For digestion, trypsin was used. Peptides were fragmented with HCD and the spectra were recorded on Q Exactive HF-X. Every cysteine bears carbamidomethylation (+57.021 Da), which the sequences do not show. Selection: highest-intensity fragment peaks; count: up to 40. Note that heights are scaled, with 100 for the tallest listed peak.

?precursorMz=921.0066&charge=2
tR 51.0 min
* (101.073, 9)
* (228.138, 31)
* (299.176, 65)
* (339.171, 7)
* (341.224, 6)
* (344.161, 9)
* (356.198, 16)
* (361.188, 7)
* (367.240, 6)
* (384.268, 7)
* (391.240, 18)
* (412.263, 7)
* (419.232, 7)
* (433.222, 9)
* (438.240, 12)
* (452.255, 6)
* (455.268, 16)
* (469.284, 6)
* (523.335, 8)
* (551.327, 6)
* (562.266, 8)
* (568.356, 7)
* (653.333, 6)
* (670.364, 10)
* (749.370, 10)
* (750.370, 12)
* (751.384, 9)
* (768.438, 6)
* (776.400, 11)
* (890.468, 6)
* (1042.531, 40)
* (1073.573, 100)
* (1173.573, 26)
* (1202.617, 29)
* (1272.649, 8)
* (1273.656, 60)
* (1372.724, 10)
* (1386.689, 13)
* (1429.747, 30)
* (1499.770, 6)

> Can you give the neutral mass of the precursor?
Result 1839.999 Da; calc: (m/z − 1.00728) × 2.

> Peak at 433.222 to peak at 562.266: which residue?
Gap 129.044: glutamate (E), residue mass 129.043.

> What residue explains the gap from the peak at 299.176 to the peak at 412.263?
The two peaks differ by 113.087; this matches leucine or isoleucine (L/I), residue mass 113.084.

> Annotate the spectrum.
433.222 y_4+, 562.266 y_5+, 776.400 y_7+, 1073.573 y_10+, 1202.617 y_11+, 1273.656 y_12+, 1372.724 y_13+, 1429.747 y_14+, 228.138 b_2+, 299.176 b_3+, 412.263 b_4+, 469.284 b_5+, 568.356 b_6+, 768.438 b_8+, 452.255 b_5-NH3+, 551.327 b_6-NH3+, 384.268 a_4+, 341.224 internal-ALGV, 356.198 internal-NALG

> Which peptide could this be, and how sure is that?
1. INALGVAEPSITIESGNR | 99%

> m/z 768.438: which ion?
m/z 768.438 is assigned as b_8+, that is, the first 8 residues (INALGVAE), charge 1+.

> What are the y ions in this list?
y4, y5, y7, y10, y11, y12, y13 and y14.